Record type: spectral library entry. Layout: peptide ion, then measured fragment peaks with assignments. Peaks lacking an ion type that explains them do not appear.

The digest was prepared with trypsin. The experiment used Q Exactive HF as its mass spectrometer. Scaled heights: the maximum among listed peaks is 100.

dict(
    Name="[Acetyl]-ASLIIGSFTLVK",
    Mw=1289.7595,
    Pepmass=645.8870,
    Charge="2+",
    data=[
    (977.601, 23, "y9+"),
    (864.518, 76, "y8+"),
    (846.510, 3, "y8-H2O+"),
    (751.433, 58, "y7+"),
    (694.414, 10, "y6+"),
    (607.380, 5, "y5+"),
    (460.317, 9, "y4+"),
    (427.254, 32, "b4+"),
    (393.176, 7, "int. GSFT"),
    (359.266, 8, "y3+"),
    (314.171, 100, "b3+"),
    (296.160, 69, "b3-H2O+"),
    (286.176, 29, "a3+"),
    (246.182, 11, "y2+"),
    (227.175, 6, "int. LI"),
    (215.139, 3, "int. TL"),
    (213.160, 2, "int. LV"),
    (201.123, 5, "int. SL"),
    (201.087, 22, "b2+"),
    (199.181, 11, "int. LI-CO"),
    (185.165, 3, "int. LV-CO"),
    (183.077, 6, "b2-H2O+"),
    (173.129, 7, "int. SL-CO"),
    (147.113, 14, "y1+"),
    (130.086, 5, "y1-NH3+"),
    (129.102, 4, "y1-H2O+"),
    (120.081, 6, "imm. F")
]
)
Probability correct: 0.99